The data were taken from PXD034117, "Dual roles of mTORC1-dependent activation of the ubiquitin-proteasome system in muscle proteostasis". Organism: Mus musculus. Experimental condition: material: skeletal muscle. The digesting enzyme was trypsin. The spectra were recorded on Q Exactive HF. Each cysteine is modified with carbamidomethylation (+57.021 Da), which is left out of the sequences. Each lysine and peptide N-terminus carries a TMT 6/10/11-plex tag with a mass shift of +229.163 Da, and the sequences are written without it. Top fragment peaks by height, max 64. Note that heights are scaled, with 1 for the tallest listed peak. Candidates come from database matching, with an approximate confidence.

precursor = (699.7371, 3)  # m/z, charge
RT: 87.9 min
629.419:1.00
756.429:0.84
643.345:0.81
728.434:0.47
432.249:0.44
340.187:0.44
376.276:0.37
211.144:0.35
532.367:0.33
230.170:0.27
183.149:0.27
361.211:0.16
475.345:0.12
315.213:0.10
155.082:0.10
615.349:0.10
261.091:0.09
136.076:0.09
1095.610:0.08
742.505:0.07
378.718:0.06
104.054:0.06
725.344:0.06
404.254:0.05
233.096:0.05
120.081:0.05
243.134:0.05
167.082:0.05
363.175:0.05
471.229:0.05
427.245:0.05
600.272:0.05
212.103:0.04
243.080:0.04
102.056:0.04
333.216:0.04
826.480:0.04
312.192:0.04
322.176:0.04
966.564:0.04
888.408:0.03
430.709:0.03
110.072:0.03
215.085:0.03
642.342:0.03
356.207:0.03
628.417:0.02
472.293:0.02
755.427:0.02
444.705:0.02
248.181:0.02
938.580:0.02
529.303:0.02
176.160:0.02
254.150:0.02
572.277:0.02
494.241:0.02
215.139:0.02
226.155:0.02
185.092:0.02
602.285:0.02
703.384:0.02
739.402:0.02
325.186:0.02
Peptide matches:
#1 MAPNIPLEMELPGVK, 0.99
Modifications: only the fixed ones
Formula: C89[13C]8H163N19[15N]2O25S2
Calculated mass: 2096.1780 Da
Precursor error: +5.5 ppm
Explained intensity: 89%
Cleavages seen: 12 of 14
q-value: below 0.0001
Protein match: PDZ and LIM domain protein 3 (Pdlim3, A0A1B0GSX6)
Order not shown by the fragments: P6-L7, M9-E10
Peak identities: 102.056 [E immonium], 104.054 [M immonium], 155.082 [internal PG], 183.149 [internal IP-CO], 211.144 [internal IP], 212.103 [internal PN], 215.139 [internal LE-CO], 230.170 [cleaved tag], 233.096 [internal EM-CO], 243.080 [internal EM-H2O], 243.134 [internal LE], 254.150 [internal PGV], 261.091 [internal EM], 315.213 [y4++], 322.176 [internal PLE-H2O], 325.186 [internal PNI], 333.216 [a1], 340.187 [internal PLE], 361.211 [b1], 376.276 [y1], 404.254 [a2], 432.249 [b2], 471.229 [internal PLEM], 475.345 [y2], 529.303 [b3], 532.367 [y3], 600.272 [internal PLEME], 615.349 [a4], 629.419 [y4], 643.345 [b4], 728.434 [a5], 739.402 [b5-NH3], 742.505 [y5], 756.429 [b5], 966.564 [b7], 1095.610 [b8]